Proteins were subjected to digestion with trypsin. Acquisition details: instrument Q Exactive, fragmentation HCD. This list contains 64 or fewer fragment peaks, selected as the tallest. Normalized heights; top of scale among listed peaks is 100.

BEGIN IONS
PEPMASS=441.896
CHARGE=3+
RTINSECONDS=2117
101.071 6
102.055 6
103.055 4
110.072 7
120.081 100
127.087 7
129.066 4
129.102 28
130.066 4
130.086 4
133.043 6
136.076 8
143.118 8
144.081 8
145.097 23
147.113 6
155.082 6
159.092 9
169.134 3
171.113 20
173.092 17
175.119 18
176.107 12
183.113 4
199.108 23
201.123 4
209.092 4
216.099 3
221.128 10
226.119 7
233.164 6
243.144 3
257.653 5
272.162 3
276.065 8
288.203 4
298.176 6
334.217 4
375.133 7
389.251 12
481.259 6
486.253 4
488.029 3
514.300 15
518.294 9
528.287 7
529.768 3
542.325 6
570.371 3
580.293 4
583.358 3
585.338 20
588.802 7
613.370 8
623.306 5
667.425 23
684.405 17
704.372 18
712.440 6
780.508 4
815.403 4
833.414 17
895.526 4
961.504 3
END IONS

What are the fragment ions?
y1 = 175.12; y2 = 288.20; y3 = 389.25; y4 = 518.29; y5 = 704.37; y6 = 833.41; y7 = 961.50; y7++ = 481.26; y9++ = 588.80; y6-H2O = 815.40; y8-NH3++ = 529.77; y9-NH3++ = 580.29; a2 = 221.13; imm E = 102.06; imm F = 120.08; imm W = 159.09

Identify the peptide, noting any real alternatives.
FTNKEWETIR
Reliability: almost certain, 99%

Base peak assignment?
That peak, m/z 120.081, is imm F: the immonium ion of phenylalanine.

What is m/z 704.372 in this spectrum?
m/z 704.372 is assigned as y5, that is, the last 5 residues (WETIR), charge 1+.

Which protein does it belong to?
L-aminoadipate-semialdehyde dehydrogenase-phosphopantetheinyl transferase (AASDHPPT, Q9NRN7, Homo sapiens), residues 152 to 161.

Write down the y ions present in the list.
y1, y2, y3, y4, y5, y6, y7 and y9.